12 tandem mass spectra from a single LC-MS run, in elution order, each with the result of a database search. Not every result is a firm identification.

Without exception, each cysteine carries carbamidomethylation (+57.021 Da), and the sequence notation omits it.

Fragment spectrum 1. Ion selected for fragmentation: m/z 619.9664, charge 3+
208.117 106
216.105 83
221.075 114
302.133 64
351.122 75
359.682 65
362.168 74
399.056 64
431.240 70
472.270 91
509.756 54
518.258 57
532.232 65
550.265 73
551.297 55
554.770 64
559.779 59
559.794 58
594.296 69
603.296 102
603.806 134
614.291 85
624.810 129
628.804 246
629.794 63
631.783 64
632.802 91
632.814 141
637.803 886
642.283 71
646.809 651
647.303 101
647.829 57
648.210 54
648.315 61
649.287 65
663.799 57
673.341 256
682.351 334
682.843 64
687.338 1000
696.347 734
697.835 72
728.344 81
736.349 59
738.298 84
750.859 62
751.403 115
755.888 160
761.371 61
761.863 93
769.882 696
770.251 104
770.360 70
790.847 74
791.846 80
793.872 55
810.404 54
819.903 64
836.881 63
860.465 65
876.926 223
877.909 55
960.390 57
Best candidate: LVSNHSLHETSSVFVDS
How sure: secure
Molecular formula: C80H124N22O29; Backbone bonds with an ion: 9 of 16; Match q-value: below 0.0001
Matched peaks:
221.075: y2
551.297: b5
751.403: b7
559.779: b10++
603.296: b11++
646.809: b12++
696.347: b13++
769.882: b14++
876.926: b16++
302.133: y3-H2O
594.296: b11-H2O++
637.803: b12-H2O++
687.338: b13-H2O++
761.371: b14-NH3++
810.404: b15-H2O++
614.291: p-NH3+++
362.168: FVD internal

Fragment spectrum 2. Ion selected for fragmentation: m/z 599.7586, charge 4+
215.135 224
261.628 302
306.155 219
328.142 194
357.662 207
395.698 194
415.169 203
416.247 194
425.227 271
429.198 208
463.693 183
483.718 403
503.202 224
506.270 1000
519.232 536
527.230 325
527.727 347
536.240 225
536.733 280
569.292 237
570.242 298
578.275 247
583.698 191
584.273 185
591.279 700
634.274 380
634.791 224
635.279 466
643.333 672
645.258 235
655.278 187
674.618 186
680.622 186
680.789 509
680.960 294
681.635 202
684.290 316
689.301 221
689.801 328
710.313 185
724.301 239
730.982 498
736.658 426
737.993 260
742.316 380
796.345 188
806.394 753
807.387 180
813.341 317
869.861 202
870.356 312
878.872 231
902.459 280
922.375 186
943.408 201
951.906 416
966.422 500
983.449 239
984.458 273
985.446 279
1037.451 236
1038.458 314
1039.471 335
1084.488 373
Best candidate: GMPAHFSDSAQTEACYHMLSR
How sure: probable
Molecular formula: C100H150N30O33S3; Backbone bonds with an ion: 9 of 20; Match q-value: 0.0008
Matched peaks:
506.270: y4
643.333: y5
806.394: y6
966.422: y7
483.718: y7++
1037.451: y8
519.232: y8++
634.274: y10++
951.906: y16++
680.622: y17+++
736.658: y19+++
689.301: y11-H2O++
689.801: y11-NH3++
869.861: y15-NH3++
943.408: y16-NH3++
710.313: b7-H2O
306.155: PAH internal
655.278: PAHFSD internal
680.960: y17+++ iso1
870.356: y15-NH3++ iso1

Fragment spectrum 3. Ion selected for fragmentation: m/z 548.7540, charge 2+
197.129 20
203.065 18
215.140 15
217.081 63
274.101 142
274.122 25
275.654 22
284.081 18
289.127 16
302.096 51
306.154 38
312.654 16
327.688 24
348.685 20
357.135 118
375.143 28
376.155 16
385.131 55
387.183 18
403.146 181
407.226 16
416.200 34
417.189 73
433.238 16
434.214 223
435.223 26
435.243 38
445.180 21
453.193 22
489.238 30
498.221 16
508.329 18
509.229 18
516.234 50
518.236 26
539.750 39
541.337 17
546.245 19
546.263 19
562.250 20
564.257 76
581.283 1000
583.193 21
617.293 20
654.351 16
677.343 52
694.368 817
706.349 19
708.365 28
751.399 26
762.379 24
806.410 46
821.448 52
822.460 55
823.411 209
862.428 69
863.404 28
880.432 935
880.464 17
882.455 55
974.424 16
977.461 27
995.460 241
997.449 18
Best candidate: TN(deam)GEIFQMR
How sure: secure
Molecular formula: C46H73N13O16S; Backbone bonds with an ion: 7 of 8; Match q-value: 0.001
Matched peaks:
306.154: y2
434.214: y3
581.283: y4
694.368: y5
823.411: y6
880.432: y7
995.460: y8
217.081: b2
274.101: b3
403.146: b4
516.234: b5
417.189: y3-NH3
564.257: y4-NH3
677.343: y5-NH3
862.428: y7-H2O
863.404: y7-NH3
977.461: y8-H2O
385.131: b4-H2O
498.221: b5-H2O
539.750: p-H2O++
302.096: N(deam)GE internal

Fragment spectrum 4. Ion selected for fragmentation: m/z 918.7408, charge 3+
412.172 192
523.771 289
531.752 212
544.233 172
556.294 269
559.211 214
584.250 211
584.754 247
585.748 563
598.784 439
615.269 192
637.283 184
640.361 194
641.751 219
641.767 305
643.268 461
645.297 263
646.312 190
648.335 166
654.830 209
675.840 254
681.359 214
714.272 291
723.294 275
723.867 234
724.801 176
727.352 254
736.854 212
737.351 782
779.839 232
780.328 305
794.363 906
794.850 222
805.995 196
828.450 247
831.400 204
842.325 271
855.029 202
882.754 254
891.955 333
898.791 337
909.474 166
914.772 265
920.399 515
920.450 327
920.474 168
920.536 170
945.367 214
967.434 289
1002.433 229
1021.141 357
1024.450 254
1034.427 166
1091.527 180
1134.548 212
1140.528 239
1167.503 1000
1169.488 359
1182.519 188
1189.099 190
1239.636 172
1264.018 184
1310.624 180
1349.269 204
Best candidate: AKPEGALQNN(deam)DGLYDPDCDESGLFK
How sure: outside chance
Also possible: AKPEGALQN(deam)NDGLYDPDCDESGLFK - outside chance
Matched peaks, assuming the first:
1167.503: y10
584.250: y10++
641.767: y11++
723.294: y12++
779.839: y13++
909.474: b9
598.784: b12++
736.854: b14++
794.363: b15++
646.312: b13-H2O++
584.754: y10++ iso1

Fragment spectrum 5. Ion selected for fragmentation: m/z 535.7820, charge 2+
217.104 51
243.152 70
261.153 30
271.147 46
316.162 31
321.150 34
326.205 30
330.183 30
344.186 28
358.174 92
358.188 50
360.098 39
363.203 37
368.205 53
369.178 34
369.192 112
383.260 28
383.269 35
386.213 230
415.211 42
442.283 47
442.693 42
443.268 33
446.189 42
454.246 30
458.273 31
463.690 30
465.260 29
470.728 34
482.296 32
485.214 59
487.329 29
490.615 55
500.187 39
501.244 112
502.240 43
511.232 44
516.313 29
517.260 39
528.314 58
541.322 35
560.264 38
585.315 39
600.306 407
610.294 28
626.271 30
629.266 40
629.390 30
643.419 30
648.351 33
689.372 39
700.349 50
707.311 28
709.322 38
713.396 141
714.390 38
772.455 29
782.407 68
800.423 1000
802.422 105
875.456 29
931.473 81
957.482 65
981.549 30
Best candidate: (+26)-IMSIVDPNR
How sure: probable
Backbone bonds with an ion: 7 of 8; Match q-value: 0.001
Matched peaks:
386.213: y3
501.244: y4
600.306: y5
713.396: y6
800.423: y7
931.473: y8
271.147: b2
358.174: b3
782.407: b7
368.205: y3-H2O
369.192: y3-NH3
243.152: a2
330.183: a3

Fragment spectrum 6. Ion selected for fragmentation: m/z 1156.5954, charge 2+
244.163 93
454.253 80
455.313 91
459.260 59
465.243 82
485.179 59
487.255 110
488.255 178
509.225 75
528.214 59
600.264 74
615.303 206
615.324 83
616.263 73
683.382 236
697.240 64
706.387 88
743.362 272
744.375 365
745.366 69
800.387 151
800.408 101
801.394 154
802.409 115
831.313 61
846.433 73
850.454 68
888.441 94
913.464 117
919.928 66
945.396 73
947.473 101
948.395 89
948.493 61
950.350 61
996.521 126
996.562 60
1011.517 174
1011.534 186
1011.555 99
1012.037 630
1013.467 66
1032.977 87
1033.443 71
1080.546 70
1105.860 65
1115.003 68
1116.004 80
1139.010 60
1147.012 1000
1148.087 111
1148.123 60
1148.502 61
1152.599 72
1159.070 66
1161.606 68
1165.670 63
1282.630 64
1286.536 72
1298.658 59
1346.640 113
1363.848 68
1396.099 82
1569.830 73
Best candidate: (+26)-YTPVQQGPVGVNVTYGGDPIPK
How sure: probable
Backbone bonds with an ion: 11 of 21; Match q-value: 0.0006
Matched peaks:
244.163: y2
683.382: y7
846.433: y8
947.473: y9
1569.830: y16
913.464: y18++
1011.534: y20++
487.255: b4
615.324: b5
743.362: b6
800.387: b7
996.521: b9
1152.599: b11
1298.658: y13-H2O
459.260: a4
1148.087: p-NH3++
801.394: b7 iso1

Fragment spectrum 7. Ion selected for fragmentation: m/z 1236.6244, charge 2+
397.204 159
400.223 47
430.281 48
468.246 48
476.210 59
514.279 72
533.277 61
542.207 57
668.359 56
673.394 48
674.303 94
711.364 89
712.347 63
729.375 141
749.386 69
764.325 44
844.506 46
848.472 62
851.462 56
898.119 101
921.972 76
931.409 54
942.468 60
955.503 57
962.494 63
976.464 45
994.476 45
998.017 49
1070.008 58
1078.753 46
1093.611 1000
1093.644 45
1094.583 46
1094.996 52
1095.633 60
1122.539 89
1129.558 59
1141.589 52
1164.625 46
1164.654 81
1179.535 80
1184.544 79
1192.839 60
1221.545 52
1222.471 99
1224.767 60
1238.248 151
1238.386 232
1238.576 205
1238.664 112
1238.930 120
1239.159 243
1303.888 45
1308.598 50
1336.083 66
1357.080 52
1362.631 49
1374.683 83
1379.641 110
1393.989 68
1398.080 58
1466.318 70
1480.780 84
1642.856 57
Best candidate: NVSIN(deam)TVTYEWAPPVQNQALAR
How sure: uncertain
Also possible: N(deam)VSINTVTYEWAPPVQNQALAR - outside chance
Matched peaks, assuming the first:
430.281: y4
1093.611: y10
1164.654: y11
1642.856: y14
921.972: y16++
729.375: b7
1122.539: b10
1308.598: b11
1379.641: b12
397.204: b4-NH3
711.364: b7-H2O
712.347: b7-NH3
976.464: b9-NH3
1362.631: b12-NH3

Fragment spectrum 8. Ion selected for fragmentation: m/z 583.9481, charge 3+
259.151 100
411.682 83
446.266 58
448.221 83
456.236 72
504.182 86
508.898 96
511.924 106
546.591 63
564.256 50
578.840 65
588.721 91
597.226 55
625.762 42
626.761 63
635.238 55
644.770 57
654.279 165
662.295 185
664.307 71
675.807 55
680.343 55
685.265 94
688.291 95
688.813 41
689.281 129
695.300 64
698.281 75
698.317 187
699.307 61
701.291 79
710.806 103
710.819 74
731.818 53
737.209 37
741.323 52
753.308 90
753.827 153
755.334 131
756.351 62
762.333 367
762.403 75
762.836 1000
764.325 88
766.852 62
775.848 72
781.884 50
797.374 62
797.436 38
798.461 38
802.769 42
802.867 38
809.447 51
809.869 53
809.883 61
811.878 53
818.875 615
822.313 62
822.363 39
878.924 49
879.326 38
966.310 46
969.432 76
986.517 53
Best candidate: LLEALDEMLTHDIAK with a calcium ion in place of two protons (+37.947 Da); the site is not settled
How sure: probable
Matched peaks:
446.266: y4
797.436: y7
662.295: y11++
762.333: y13++
818.875: y14++
822.363: b7
766.852: b13++
456.236: y8-NH3++
688.813: y12-H2O++
753.827: y13-NH3++
809.883: y14-H2O++
701.291: b12-H2O++

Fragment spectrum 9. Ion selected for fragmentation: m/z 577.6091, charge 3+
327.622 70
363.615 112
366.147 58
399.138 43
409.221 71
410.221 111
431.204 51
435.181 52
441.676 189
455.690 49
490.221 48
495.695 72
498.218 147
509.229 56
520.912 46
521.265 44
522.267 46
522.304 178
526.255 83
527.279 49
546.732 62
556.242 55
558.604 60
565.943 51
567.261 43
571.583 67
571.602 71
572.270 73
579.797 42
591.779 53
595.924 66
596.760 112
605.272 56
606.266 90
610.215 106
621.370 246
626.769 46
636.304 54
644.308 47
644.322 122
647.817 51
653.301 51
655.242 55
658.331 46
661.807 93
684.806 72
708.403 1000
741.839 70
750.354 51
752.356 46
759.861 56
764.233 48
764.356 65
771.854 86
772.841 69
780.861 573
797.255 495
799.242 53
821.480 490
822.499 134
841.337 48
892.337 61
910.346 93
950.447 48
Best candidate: GLGTDEDAIISVLAYR + a calcium ion in place of two protons (+37.947 Da) (site open)
How sure: probable
Matched peaks:
409.221: y3
522.304: y4
621.370: y5
708.403: y6
821.480: y7
579.797: y10++
644.322: y11++
752.356: y13++
780.861: y14++
520.912: y14+++
558.604: y15+++
797.255: b8
910.346: b9
771.854: y14-H2O++
892.337: b9-H2O
571.602: p-H2O+++

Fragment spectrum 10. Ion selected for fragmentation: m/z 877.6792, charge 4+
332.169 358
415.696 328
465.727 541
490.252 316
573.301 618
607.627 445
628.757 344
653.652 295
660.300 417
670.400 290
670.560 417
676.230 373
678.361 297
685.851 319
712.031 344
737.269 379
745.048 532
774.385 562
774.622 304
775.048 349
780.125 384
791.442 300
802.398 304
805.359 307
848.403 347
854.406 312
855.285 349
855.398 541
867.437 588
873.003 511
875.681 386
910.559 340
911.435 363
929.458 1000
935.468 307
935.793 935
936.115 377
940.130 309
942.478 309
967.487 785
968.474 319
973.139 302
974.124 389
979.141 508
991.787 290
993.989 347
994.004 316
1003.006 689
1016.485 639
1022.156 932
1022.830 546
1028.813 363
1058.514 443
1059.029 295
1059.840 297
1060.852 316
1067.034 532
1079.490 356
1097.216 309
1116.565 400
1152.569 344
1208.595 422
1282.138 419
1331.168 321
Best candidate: M(ox)ALIQMGSVEEAVQALIDLHN(deam)HDLGENHHLR
How sure: uncertain
Also possible: M(ox)ALIQMGSVEEAVQALIDLHNHDLGEN(deam)HHLR - outside chance
Matched peaks, assuming the first:
854.406: y14++
607.627: y15+++
967.487: y16++
1003.006: y17++
1067.034: y18++
1116.565: y19++
935.468: y25+++
979.141: y26+++
1097.216: y29+++
332.169: b3
573.301: b5
848.403: b8
994.004: y17-H2O++
929.458: b9-H2O
1058.514: b10-H2O

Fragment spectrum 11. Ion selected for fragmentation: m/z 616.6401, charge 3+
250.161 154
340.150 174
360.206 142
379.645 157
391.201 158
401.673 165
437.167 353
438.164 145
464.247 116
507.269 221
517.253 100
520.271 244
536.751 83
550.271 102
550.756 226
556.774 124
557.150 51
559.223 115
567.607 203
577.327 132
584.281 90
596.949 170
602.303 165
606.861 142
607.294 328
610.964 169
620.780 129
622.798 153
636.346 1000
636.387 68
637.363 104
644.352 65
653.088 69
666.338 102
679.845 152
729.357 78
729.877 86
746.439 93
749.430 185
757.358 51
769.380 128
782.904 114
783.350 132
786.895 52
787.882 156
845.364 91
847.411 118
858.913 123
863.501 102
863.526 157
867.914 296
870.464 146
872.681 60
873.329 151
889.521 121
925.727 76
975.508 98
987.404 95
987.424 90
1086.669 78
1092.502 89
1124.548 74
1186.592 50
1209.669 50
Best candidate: LYNTLDDLLLYINAR + a calcium ion in place of two protons (+37.947 Da) (site open)
How sure: uncertain
Matched peaks:
360.206: y3
636.346: y5
749.430: y6
729.357: y12++
867.914: y14++
391.201: b3
873.329: b7
858.913: y14-H2O++
610.964: p-NH3+++

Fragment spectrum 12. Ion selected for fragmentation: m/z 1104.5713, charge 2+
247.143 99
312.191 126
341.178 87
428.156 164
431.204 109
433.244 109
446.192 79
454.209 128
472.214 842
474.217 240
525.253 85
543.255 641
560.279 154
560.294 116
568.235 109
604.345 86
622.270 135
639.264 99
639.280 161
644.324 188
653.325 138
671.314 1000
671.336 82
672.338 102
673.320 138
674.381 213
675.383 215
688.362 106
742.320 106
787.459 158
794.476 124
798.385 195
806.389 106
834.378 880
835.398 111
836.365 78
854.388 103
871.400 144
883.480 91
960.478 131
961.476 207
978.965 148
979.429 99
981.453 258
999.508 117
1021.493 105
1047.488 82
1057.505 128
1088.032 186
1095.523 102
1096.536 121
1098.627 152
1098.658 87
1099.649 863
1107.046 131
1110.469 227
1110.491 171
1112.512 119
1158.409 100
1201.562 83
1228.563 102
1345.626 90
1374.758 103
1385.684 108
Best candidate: (+26)-VSQMAQYFEPLTLAAVGAASK
How sure: probable
Backbone bonds with an ion: 10 of 20; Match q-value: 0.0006
Matched peaks:
433.244: y5
674.381: y8
787.459: y9
1098.658: y12
1374.758: y14
341.178: b3
472.214: b4
543.255: b5
671.314: b6
834.378: b7
981.453: b8
1110.491: b9
454.209: b4-H2O
525.253: b5-H2O
806.389: a7
312.191: PLT internal
568.235: QYFE internal

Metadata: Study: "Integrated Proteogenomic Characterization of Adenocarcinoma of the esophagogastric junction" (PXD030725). The sample material stems from Homo sapiens. Proteomic and phosphoproteomic profiling of esophagogastric junction adenocarcinoma tumors and paired normal adjacent tissues from patients. The design supports tumor versus normal adjacent tissue comparisons and comparison of proteomic subtypes among tumors. Recorded for this sample: material: esophagogastric junction tissue. Peptides were generated by digestion with trypsin. The data come from autoflex.